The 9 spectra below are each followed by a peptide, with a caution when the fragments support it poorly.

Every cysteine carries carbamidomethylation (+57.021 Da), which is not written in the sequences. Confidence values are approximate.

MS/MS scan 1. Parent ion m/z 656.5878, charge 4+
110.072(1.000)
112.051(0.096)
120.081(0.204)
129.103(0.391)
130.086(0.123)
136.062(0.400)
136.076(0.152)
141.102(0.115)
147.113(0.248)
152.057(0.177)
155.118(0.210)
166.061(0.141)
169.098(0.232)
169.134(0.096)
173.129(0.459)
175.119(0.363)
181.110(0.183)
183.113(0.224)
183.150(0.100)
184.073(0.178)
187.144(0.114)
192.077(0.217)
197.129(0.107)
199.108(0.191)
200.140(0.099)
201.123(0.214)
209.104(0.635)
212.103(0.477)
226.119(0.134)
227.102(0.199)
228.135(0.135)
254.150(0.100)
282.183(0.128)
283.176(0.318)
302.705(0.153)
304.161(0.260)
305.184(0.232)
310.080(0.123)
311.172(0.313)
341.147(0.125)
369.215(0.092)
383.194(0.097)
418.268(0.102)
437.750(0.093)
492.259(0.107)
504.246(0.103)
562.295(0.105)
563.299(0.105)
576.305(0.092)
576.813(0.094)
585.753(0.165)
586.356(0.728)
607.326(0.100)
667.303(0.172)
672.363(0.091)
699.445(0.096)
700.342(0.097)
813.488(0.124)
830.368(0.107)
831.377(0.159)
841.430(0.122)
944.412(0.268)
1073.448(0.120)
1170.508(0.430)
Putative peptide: AGT[+79.9663]VPSRFPAGAGVNSM[+15.9949]LNIPALSAK as its M+1 isotope
Est. probability: 85%
Other contenders: AGTVPS[+79.9663]RFPAGAGVNSM[+15.9949]LNIPALSAK as its M+1 isotope 5%
Localization is not certain.
Fragment annotation (best match): imm(F) at 120.08, y1-H2O at 129.10, y1-NH3 at 130.09, y1 at 147.11, y2-H2O at 200.14, y2-NH3 at 201.12, b3-H3PO4 at 212.10, internal PAG at 226.12, internal AGV at 228.14, internal IPA at 282.18, y3 at 305.18, b3 at 310.08, b4-H3PO4 at 311.17, internal PALS at 369.22, y4 at 418.27, b13-H3PO4++ at 576.31, y6 at 586.36, y7 at 699.45, y8 at 813.49

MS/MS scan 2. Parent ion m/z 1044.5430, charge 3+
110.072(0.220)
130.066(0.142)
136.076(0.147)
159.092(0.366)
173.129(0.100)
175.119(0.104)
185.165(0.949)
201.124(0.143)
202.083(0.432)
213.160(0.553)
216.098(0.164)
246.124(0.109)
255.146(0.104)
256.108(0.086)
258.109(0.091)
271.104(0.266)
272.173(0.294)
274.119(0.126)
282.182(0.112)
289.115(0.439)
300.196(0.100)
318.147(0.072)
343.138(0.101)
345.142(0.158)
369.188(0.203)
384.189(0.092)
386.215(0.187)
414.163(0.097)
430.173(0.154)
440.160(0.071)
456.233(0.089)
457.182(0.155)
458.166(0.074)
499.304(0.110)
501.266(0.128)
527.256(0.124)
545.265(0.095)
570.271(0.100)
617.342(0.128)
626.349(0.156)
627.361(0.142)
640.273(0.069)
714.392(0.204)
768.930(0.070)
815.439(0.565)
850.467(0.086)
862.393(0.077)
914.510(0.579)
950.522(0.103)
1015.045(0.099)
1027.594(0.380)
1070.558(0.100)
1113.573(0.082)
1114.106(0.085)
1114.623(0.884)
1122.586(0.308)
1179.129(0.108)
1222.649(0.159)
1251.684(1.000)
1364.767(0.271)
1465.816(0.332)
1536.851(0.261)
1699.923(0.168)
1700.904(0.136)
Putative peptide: LVSNSWSISQESLYATIHSIVTSQINPR as its M+1 isotope
Est. probability: 98%
Other contenders: none
Fragment annotation: imm(H) at 110.07, imm(Y) at 136.08, imm(W) at 159.09, internal SI-CO at 173.13, y1 at 175.12, a2 at 185.17, internal SI at 201.12, internal SN at 202.08, b2 at 213.16, internal SQ at 216.10, internal SW-CO at 246.12, y2-NH3 at 255.15, internal SW-H2O at 256.11, internal QE at 258.11, internal SNS-H2O at 271.10, y2 at 272.17, internal SW at 274.12, b3-H2O at 282.18, internal SNS at 289.12, b3 at 300.20, internal SQE at 345.14, y3-NH3 at 369.19, y3 at 386.22, y4 at 499.30, b5 at 501.27, y11-H2O++ at 617.34, y11++ at 626.35, y5 at 627.36, y6 at 714.39, y14++ at 768.93, y7 at 815.44, y15++ at 850.47, y8 at 914.51, y17++ at 950.52, y18++ at 1015.05, y9 at 1027.59, y19-NH3++ at 1070.56, y20-H2O++ at 1113.57, y10 at 1114.62, y20++ at 1122.59, y21++ at 1179.13, y22++ at 1222.65, y11 at 1251.68, y12 at 1364.77, y13 at 1465.82, y14 at 1536.85, y15 at 1699.92

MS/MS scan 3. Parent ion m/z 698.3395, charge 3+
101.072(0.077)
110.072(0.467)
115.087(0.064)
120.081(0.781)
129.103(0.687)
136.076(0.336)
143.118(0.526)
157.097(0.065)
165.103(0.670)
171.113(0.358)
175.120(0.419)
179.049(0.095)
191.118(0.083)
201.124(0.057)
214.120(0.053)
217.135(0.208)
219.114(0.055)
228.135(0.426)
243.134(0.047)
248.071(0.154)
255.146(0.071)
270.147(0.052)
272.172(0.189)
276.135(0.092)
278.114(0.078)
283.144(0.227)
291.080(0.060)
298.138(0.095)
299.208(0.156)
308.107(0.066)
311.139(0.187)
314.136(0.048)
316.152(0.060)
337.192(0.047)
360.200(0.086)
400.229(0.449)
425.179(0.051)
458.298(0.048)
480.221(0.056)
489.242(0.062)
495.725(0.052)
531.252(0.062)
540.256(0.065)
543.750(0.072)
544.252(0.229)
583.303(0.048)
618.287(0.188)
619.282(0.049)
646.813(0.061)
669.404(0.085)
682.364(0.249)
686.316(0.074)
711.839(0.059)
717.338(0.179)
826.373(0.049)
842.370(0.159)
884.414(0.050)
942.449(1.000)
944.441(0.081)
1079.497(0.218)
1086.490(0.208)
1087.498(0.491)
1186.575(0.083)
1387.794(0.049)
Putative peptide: GLGVNTQENVHPQMADQPR as its M+2 isotope
Est. probability: 75%
Other contenders: GLGVNTQ[+0.9840]ENVHPQMADQPR as its M+1 isotope 10%; GLGVN[+0.9840]TQENVHPQMADQPR as its M+1 isotope 10%; GLGVNTQEN[+0.9840]VHPQMADQPR as its M+1 isotope 5%
A deamidated peptide is hard to tell from a heavier isotope of the unmodified one.
Fragment annotation (best match): imm(Q) at 101.07, imm(H) at 110.07, a2 at 143.12, b2 at 171.11, y1 at 175.12, b3 at 228.14, y2-NH3 at 255.15, y2 at 272.17, y3 at 400.23, internal ENVH at 480.22, y9-H2O++ at 531.25, y9++ at 540.26, y11++ at 646.81, y6 at 717.34, y8 at 942.45, y9 at 1079.50

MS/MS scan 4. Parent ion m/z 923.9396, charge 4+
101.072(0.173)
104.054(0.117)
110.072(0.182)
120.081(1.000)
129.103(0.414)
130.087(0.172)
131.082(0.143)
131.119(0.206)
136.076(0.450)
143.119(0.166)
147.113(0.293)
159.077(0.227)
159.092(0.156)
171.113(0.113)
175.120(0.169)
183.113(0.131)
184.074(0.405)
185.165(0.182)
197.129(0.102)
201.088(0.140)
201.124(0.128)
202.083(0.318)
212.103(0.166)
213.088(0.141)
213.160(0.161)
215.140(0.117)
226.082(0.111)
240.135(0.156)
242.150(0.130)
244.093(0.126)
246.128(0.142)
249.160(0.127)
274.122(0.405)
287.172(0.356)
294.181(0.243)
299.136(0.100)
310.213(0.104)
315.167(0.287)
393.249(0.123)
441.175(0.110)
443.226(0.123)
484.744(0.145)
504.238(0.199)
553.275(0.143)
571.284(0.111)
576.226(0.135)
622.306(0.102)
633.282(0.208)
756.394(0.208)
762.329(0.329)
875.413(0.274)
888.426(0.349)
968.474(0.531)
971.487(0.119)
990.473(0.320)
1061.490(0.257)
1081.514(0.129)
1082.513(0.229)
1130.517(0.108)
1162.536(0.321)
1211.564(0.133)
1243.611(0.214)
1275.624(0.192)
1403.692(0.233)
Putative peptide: LCFESDKIHIPTGYNFGLSAASAENPDSFEVFK as its M+2 isotope
Est. probability: 90%
Other contenders: none
Fragment annotation: imm(H) at 110.07, imm(F) at 120.08, y1-H2O at 129.10, y1-NH3 at 130.09, internal TG-CO at 131.08, imm(Y) at 136.08, internal GL-CO at 143.12, y1 at 147.11, internal TG at 159.08, internal GL at 171.11, internal LS-H2O at 183.11, y3++ at 197.13, internal AE at 201.09, internal LS at 201.12, internal NP at 212.10, internal PD at 213.09, internal EN-H2O at 226.08, internal EN at 244.09, a2 at 246.13, b2 at 274.12, y2 at 294.18, y3 at 393.25, y8++ at 484.74, b10++ at 622.31, y11-NH3++ at 633.28, y6 at 756.39, b15++ at 888.43, y8 at 968.47, b17++ at 990.47, b19-H2O++ at 1081.51, y9 at 1082.51, b9 at 1130.52, y10 at 1211.56, b10 at 1243.61

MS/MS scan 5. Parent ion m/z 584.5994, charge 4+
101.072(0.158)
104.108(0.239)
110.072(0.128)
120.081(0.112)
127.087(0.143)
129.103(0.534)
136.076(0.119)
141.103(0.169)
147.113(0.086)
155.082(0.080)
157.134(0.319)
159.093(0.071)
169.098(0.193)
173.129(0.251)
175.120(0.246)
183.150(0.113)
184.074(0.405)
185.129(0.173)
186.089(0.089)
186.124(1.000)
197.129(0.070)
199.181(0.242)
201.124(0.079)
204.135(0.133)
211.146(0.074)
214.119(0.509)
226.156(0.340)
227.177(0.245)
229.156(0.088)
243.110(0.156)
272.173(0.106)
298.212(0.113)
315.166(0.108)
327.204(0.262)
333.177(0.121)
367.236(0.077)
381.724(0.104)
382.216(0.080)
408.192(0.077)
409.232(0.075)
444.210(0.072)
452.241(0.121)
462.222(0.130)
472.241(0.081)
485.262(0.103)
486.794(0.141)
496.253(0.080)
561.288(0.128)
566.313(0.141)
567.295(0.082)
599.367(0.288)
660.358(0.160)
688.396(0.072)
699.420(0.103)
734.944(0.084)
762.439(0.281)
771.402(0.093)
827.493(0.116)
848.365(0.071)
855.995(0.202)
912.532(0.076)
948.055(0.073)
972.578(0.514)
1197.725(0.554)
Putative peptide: NVLLALGGQASIPKPLPQKHPR as its M+1 isotope
Est. probability: 99%
Other contenders: none
Fragment annotation: imm(Q) at 101.07, imm(H) at 110.07, internal LA-CO at 157.13, internal SI-CO at 173.13, y1 at 175.12, internal IP-CO at 183.15, internal LA at 185.13, internal GQ at 186.09, a2 at 186.12, internal LL-CO at 199.18, internal SI at 201.12, internal IP at 211.15, b2 at 214.12, internal PK at 226.16, internal LL at 227.18, internal GGQ at 243.11, y2 at 272.17, internal LLA at 298.21, b3 at 327.20, y6++ at 381.72, y3 at 409.23, y8++ at 486.79, y10++ at 599.37, y12++ at 699.42, y13++ at 734.94, y6 at 762.44, y16++ at 856.00, y17++ at 912.53, y18++ at 948.06, y8 at 972.58, y10 at 1197.73

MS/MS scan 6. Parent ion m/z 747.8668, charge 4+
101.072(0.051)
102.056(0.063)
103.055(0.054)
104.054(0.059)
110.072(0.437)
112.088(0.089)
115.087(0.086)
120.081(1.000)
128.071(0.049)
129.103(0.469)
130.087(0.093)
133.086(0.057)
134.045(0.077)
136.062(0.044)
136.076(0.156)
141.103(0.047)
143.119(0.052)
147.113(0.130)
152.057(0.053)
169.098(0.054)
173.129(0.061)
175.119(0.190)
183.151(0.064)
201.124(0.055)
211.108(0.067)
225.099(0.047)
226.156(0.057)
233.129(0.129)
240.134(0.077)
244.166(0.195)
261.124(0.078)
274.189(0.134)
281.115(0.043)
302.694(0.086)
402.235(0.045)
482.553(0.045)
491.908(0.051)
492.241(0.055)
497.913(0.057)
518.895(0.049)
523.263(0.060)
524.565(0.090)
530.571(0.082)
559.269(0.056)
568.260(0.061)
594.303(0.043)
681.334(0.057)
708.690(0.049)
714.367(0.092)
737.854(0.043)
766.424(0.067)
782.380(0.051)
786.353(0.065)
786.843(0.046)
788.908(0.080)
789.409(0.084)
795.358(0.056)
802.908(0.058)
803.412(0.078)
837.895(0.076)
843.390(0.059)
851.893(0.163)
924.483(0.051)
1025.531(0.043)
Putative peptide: RRNS[+79.9663]GGTIGTNHNSGLPYTSAGNTHLPK as its M+1 isotope
Est. probability: 30%
Other contenders: RRNSGGTIGTNHNS[+79.9663]GLPYTSAGNTHLPK as its M+1 isotope 30%; RRNSGGT[+79.9663]IGTNHNSGLPYTSAGNTHLPK as its M+1 isotope 20%; RRNSGGTIGT[+79.9663]NHNSGLPYTSAGNTHLPK as its M+1 isotope 10%
Localization is not certain.
Fragment annotation (best match): imm(H) at 110.07, imm(R-NH3) at 112.09, y1-H2O at 129.10, y1-NH3 at 130.09, imm(Y) at 136.08, y1 at 147.11, y2-H2O at 226.16, y2 at 244.17, b13+++ at 482.55, b15+++ at 530.57, b16+++ at 568.26, y7 at 766.42, b15-H2O++ at 786.35, b15-NH3++ at 786.84, b15++ at 795.36, b16-H3PO4++ at 802.91, b16-H3PO4++ M+1 at 803.41, b16-NH3++ at 843.39, b16++ at 851.89, y9 at 924.48, y10 at 1025.53

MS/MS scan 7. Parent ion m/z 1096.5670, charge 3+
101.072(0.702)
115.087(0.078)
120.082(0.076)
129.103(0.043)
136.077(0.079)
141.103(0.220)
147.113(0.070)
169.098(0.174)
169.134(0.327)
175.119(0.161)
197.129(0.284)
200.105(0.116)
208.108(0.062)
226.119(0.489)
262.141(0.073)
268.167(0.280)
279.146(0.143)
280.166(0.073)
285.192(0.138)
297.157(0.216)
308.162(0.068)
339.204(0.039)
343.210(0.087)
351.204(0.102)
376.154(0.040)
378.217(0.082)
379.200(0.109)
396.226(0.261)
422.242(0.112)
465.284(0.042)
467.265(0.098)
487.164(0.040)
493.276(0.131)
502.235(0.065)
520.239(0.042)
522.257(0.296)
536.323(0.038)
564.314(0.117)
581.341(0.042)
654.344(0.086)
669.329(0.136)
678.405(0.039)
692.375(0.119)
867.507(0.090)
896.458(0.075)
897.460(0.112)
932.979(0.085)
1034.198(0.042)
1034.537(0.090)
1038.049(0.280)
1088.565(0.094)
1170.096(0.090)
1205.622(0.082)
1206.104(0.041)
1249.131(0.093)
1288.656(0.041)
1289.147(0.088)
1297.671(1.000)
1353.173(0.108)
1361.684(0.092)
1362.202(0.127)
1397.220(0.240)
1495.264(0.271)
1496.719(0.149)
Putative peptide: APQPVAQPSAYTPIAGPSYNYFAQAPVRPAR as its M+2 isotope
Est. probability: 90%
Other contenders: none
Fragment annotation: imm(Q) at 101.07, imm(F) at 120.08, imm(Y) at 136.08, a2 at 141.10, b2 at 169.10, internal PV-CO at 169.13, y1 at 175.12, internal PV at 197.13, internal AQ at 200.11, internal PQ at 226.12, internal PVA at 268.17, b3-H2O at 279.15, b3 at 297.16, internal PIAG at 339.20, y3 at 343.21, internal QPVA at 396.23, internal PQPV at 422.24, a5 at 465.28, b5 at 493.28, internal PSAYT at 520.24, a6 at 536.32, b6 at 564.31, y6-NH3 at 678.41, b7 at 692.38, y16++ at 897.46, y17++ at 932.98, y19++ at 1038.05, y20++ at 1088.57, y21++ at 1170.10, y22++ at 1205.62, y23++ at 1249.13, y24-H2O++ at 1288.66, y24-NH3++ at 1289.15, y24++ at 1297.67, y25-NH3++ at 1353.17, y25++ at 1361.68, y26++ at 1397.22, y28++ at 1495.26

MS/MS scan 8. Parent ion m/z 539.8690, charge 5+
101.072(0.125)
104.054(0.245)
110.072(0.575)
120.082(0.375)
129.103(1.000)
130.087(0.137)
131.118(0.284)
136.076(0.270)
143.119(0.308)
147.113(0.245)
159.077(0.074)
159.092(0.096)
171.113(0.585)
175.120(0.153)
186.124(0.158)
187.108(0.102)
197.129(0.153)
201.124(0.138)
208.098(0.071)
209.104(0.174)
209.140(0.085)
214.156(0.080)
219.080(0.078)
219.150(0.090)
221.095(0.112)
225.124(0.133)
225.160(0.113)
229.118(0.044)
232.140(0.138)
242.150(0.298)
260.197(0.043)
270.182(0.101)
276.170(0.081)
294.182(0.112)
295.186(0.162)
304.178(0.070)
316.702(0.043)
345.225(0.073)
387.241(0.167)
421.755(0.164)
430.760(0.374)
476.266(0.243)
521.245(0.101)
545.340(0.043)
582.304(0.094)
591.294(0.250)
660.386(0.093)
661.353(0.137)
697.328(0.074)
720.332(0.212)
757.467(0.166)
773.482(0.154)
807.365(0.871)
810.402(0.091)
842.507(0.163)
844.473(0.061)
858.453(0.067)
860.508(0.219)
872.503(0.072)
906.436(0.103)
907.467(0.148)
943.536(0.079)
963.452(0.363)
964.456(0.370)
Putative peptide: IQLQTGKPTAGADHYNGMLDCFKK as its M+2 isotope
Est. probability: 35%
Other contenders: IQLQTGKPTAGADHYN[+0.9840]GMLDCFKK as its M+1 isotope 20%
A deamidated peptide is hard to tell from a heavier isotope of the unmodified one.
Fragment annotation (best match): imm(Q) at 101.07, imm(M) at 104.05, imm(H) at 110.07, imm(F) at 120.08, y1-H2O at 129.10, y1-NH3 at 130.09, imm(Y) at 136.08, y1 at 147.11, a2 at 214.16, b2-NH3 at 225.12, b2 at 242.15, y4 at 582.30, y5 at 697.33, y6 at 810.40

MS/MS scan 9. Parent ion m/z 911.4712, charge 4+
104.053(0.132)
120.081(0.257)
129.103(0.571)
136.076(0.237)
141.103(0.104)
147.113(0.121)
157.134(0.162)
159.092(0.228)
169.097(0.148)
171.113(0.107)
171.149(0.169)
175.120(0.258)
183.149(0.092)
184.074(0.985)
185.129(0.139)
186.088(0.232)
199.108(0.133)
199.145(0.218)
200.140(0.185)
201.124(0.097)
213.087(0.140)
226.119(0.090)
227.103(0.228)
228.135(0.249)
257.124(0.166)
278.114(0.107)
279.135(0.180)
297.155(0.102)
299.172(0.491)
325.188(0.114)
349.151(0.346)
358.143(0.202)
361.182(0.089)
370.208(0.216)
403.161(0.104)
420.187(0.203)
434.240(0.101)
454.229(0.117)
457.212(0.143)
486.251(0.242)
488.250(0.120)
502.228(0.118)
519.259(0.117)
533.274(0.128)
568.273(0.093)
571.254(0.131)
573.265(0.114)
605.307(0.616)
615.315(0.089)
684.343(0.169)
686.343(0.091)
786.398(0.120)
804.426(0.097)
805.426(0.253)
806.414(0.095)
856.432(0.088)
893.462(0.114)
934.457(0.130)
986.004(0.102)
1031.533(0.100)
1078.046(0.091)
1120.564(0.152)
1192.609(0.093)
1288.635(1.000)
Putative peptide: IANYAVATPEMVN[+0.9840]LAINAALNAKPAWESLPFADR
Est. probability: 45%
Other contenders: IANYAVATPEMVNLAINAALNAKPAWESLPFADR as its M+1 isotope 35%
A deamidated peptide is hard to tell from a heavier isotope of the unmodified one.
Fragment annotation (best match): imm(M) at 104.05, imm(F) at 120.08, imm(Y) at 136.08, a2 at 157.13, imm(W) at 159.09, y1 at 175.12, b2 at 185.13, internal NAA at 257.12, b3 at 299.17, internal ANY at 349.15, internal PEM at 358.14, y3 at 361.18, internal AINA at 370.21, internal WES at 403.16, internal ANYA at 420.19, internal PEMV at 457.21, b5 at 533.27, internal PAWES at 571.25, y5 at 605.31, b6-NH3 at 615.32, b7-NH3 at 686.34, b8 at 804.43, y7 at 805.43, y16++ at 893.46, y8 at 934.46, y18++ at 986.00, y9 at 1120.56, y11 at 1288.64

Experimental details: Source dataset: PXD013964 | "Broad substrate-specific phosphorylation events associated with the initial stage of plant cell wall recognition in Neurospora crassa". Sample organism: Neurospora crassa. Proteolytic enzyme: trypsin. Instrument | Q Exactive.